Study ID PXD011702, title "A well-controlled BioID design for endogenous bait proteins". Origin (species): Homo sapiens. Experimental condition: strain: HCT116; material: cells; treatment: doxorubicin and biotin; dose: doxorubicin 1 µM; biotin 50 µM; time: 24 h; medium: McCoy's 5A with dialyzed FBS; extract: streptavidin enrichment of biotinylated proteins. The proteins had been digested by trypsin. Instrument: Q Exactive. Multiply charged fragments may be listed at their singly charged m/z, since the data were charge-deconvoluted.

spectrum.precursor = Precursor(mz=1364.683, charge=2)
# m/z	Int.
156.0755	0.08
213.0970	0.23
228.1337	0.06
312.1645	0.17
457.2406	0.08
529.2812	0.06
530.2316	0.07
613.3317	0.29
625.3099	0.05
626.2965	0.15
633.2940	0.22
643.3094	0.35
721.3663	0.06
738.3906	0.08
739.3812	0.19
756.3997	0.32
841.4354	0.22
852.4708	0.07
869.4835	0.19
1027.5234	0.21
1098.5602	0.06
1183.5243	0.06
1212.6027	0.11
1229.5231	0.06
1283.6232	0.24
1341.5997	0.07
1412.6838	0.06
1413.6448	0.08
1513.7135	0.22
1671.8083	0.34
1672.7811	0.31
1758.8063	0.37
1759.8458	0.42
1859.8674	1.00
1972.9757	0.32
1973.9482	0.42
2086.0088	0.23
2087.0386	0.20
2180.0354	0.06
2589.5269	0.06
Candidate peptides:
- INTQWLLTSGTTEANAWK(+100.02)STLVGH 90%
Calculated monoisotopic mass: 2727.3504 Da
Matched intensity: 74%
Taxon: Streptomyces avidinii
Measured neutral mass: 2727.351 Da
Specificity: one end was not made by the enzyme
Peaks accounted for:
156.0755,y1
213.0970,y2
312.1645,y3
613.3317,y6
841.4354,y7
1027.5234,y8
1098.5602,y9
1212.6027,y10
1283.6232,y11
1412.6838,y12
1513.7135,y13
1671.8083,y15
1758.8063,y16
1859.8674,y17
1972.9757,y18
2086.0088,y19
228.1337,b2
457.2406,b4
643.3094,b5
756.3997,b6
869.4835,b7
625.3099,b5-18
626.2965,b5-17
738.3906,b6-18
739.3812,b6-17
852.4708,b7-17
530.2316,internal NTQW